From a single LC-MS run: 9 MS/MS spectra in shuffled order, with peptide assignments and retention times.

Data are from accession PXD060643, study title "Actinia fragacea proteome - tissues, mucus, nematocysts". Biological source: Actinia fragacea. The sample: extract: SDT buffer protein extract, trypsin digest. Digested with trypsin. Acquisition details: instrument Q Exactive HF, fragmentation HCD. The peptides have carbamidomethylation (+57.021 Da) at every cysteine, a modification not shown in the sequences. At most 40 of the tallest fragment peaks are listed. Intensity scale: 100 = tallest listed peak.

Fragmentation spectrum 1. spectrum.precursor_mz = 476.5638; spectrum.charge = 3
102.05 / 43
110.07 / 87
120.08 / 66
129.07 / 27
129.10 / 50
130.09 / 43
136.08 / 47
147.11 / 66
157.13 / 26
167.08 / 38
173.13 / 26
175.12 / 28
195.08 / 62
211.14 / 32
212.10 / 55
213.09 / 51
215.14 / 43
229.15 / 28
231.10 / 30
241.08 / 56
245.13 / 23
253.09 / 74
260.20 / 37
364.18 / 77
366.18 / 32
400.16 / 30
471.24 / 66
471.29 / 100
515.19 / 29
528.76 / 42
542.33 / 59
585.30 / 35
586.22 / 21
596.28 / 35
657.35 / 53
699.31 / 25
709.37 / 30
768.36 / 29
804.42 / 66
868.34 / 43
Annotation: y1 +K (147.11); y2 +I (260.20); y4 +PN (471.29); y5 +A (542.33); y6 +D (657.35); y7 +F (804.42); y8^2 +H (471.24); y9^2 +D (528.76); y10^2 +L (585.30); y1-H2O (129.10); y1-NH3 (130.09); b2-H2O (241.08); b7-H2O (868.34); a1 (102.05); a2 (231.10); internal-PN (212.10); internal-DH (253.09); internal-LDH (366.18); internal-DHF (400.16); internal-DHFD (515.19); imm H (110.07); imm F (120.08)
Best match: EELDHFDAPNIK [99%]
tR = 36.6 min

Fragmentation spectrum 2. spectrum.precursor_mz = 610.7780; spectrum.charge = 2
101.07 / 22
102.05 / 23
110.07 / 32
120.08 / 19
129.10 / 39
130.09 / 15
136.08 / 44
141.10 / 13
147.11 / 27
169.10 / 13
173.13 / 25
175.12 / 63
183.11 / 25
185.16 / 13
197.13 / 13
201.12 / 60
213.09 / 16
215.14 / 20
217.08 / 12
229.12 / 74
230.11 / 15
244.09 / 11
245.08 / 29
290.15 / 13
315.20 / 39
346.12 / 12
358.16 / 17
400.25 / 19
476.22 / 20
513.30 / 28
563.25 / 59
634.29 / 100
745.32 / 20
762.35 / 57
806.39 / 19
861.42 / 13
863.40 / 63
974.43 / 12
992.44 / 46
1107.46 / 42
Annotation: y1 +R (175.12); y2 +D (290.15); y3 +W (476.22); y4 +S (563.25); y5 +A (634.29); y6 +Q (762.35); y7 +T (863.40); y8 +E (992.44); y9 +D (1107.46); b2 +LD (229.12); b3 +E (358.16); y8-H2O (974.43); a2 (201.12); internal-DE-CO (217.08); internal-TQ (230.11); internal-DE (245.08); internal-DET (346.12); imm Q (101.07); imm E (102.05)
Best match: LDETQASWDR [99%]
tR = 27.4 min

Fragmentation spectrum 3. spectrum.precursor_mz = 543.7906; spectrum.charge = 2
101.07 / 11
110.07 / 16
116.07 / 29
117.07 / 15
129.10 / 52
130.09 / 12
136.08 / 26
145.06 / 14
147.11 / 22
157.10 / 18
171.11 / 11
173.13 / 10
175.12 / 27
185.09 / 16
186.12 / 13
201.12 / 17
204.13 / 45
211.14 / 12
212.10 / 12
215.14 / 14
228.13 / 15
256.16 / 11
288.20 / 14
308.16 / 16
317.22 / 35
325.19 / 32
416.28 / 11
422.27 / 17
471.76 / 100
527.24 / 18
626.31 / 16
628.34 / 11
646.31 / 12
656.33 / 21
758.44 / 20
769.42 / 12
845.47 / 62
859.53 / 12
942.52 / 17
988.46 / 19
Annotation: y1 +K (147.11); y2 +G (204.13); y3 +I (317.22); y4 +V (416.28); y7 +DNL (758.44); y8 +S (845.47); y9 +P (942.52); y9^2 (471.76); b2 +GS (145.06); y1-H2O (129.10); y1-NH3 (130.09); y2-H2O (186.12); a2 (117.07); internal-SP-CO (157.10); internal-IG (171.11); internal-SP (185.09); internal-NL (228.13); internal-PSDNL (527.24); internal-PSDNLV (626.31)
Best match: GSPSDNLVIGK [99%]
tR = 28.0 min

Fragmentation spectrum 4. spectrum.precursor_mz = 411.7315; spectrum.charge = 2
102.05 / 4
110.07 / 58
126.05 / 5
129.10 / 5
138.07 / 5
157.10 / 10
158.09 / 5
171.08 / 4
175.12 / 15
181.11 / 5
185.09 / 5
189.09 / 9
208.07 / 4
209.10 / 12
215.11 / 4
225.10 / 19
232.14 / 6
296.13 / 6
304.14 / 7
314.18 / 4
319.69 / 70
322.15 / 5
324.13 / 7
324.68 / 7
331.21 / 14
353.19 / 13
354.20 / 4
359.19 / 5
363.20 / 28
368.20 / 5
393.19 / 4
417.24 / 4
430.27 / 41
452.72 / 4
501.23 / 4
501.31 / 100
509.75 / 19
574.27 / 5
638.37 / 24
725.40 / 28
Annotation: y1 +R (175.12); y2 +G (232.14); y3 +V (331.21); y4 +V (430.27); y5 +A (501.31); y6 +H (638.37); y6^2 (319.69); y7 +S (725.40); y7^2 (363.20); b2 +PS (185.09); b3 +H (322.15); b4 +A (393.19); y1-NH3 (158.09); y2-NH3 (215.11); y3-NH3 (314.18); y7-H2O^2 (354.20); b3-H2O (304.14); a2 (157.10); internal-HA-CO (181.11); internal-HA (209.10); internal-SH (225.10); internal-SHA (296.13); imm H (110.07)
Best match: PSHAVVGR [99%]
tR = 8.5 min

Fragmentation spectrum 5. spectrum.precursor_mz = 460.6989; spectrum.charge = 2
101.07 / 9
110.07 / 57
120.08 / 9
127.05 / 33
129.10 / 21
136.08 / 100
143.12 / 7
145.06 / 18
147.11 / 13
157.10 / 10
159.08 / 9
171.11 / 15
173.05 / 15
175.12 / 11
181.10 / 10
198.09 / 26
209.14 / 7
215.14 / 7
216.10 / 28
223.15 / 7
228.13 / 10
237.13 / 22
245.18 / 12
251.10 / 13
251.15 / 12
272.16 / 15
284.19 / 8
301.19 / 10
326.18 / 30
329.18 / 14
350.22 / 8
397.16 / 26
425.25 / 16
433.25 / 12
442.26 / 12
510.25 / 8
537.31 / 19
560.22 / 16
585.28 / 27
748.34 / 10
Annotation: y3 +HIG (326.18); y4 +V (425.25); y5 +C (585.28); y6 +Y (748.34); b2 +GD (173.05); y2-H2O (171.11); a2 (145.06); internal-VHI (350.22); internal-CVH (397.16); internal-CVHI (510.25); internal-YCVH (560.22); imm H (110.07); imm Y (136.08)
Best match: GDYCVHIG [98%]
tR = 29.0 min

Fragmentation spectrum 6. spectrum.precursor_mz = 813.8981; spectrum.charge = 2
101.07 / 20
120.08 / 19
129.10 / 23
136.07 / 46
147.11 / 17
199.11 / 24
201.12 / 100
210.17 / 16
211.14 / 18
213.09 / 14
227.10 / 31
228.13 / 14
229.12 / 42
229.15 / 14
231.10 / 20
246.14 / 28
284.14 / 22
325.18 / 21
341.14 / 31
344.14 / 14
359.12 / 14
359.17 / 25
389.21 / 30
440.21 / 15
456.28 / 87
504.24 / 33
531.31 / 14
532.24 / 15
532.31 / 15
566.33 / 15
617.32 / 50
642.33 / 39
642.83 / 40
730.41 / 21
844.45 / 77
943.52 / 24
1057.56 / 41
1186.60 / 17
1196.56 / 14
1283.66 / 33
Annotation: y1 +K (147.11); y4 +GNA (389.21); y5 +D (504.24); y6 +L (617.32); y7 +I (730.41); y8 +N (844.45); y9 +V (943.52); y10 +N (1057.56); y11 +E (1186.60); y12 +P (1283.66); y12^2 (642.33); b2 +DI (229.12); b3 +D (344.14); y1-H2O (129.10); a2 (201.12); internal-PE-CO (199.11); internal-DP (213.09); internal-PE (227.10); internal-NI (228.13); internal-PEN (341.14); internal-PENV (440.21); y12^2 13C (642.83)
Best match: DIDPENVNILDGNAK [99%]
tR = 53.4 min

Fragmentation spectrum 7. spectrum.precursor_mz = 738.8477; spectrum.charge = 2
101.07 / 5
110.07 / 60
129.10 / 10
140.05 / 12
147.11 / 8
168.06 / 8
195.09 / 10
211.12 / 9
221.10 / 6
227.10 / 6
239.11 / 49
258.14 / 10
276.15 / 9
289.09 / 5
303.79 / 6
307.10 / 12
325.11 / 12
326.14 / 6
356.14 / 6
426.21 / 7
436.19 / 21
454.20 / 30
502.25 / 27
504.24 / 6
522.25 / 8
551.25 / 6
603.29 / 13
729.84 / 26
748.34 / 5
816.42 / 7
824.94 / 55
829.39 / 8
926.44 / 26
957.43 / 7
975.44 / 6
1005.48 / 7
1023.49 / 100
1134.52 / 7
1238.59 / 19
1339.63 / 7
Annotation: y1 +K (147.11); y2 +E (276.15); y4 +PE (502.25); y5 +T (603.29); y7 +PE (829.39); y8 +P (926.44); y9 +P (1023.49); y11 +SQ (1238.59); y12 +T (1339.63); b2 +HT (239.11); b3 +S (326.14); b4 +Q (454.20); b5 +P (551.25); b9 (975.44); y1-H2O (129.10); y2-H2O (258.14); y9-H2O (1005.48); y10-NH3 (1134.52); b2-H2O (221.10); b4-H2O (436.19); b9-H2O (957.43); a2 (211.12); a4 (426.21); prec-H2O^2 (729.84); internal-PE (227.10); internal-PEE (356.14); internal-PPPET (522.25); imm Q (101.07); imm H (110.07)
Best match: HTSQPPPETPEEK [99%]
tR = 8.6 min

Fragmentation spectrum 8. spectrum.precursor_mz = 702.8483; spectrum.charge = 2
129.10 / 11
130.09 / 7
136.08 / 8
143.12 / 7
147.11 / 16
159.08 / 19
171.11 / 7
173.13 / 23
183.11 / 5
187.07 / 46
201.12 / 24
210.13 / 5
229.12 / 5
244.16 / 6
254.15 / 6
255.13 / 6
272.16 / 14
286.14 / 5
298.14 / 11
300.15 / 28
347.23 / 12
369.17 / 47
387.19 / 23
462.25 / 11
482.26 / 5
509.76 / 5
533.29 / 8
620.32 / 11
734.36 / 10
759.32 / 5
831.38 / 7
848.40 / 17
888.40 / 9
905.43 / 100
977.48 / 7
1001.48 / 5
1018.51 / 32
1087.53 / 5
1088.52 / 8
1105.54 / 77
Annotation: y1 +K (147.11); y3 +SI (347.23); y4 +N[+0.9840] (462.25); y5 +A (533.29); y6 +S (620.32); y7 +N (734.36); y8 +N (848.40); y9 +G (905.43); y10 +L (1018.51); y10^2 (509.76); y11 +S (1105.54); b2 +DA (187.07); b3 +I (300.15); b4 +S (387.19); y1-H2O (129.10); y1-NH3 (130.09); y8-NH3 (831.38); y9-NH3 (888.40); y10-NH3 (1001.48); y11-H2O (1087.53); y11-NH3 (1088.52); b4-H2O (369.17); b5-H2O (482.26); a2 (159.08); a3 (272.16); internal-LG-CO (143.12); internal-LG (171.11); internal-IS-CO (173.13); internal-IS-H2O (183.11); internal-IS (201.12)
Best match: DAISLGNNSAN[+0.9840]SIK [99%]
tR = 37.0 min

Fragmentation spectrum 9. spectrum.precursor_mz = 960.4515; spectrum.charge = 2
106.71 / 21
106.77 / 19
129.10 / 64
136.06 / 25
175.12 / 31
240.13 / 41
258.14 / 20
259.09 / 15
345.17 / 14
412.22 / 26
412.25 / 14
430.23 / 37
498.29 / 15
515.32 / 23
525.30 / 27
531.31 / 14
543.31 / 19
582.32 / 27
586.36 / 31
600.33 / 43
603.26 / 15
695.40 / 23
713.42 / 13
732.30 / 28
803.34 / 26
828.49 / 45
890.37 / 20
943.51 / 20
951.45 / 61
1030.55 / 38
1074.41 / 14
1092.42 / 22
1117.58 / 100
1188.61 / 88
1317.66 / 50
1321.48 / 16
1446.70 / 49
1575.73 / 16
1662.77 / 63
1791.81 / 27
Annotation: y1 +R (175.12); y5 (586.36); y7 +LE (828.49); y8 +D (943.51); y9 +S (1030.55); y10 +S (1117.58); y11 +A (1188.61); y12 +E (1317.66); y13 +E (1446.70); y14 +E (1575.73); y15 +S (1662.77); y16 +E (1791.81); b2 +KE (258.14); b3 +S (345.17); b5 +EE (603.26); b6 +E (732.30); b7 +A (803.34); b8 +S (890.37); b10 +SD (1092.42); b2-H2O (240.13); b10-H2O (1074.41); prec-H2O^2 (951.45); internal-EE (259.09); internal-NALI (412.25)
Best match: KESEEEASSDLENALIR [90%]
tR = 43.8 min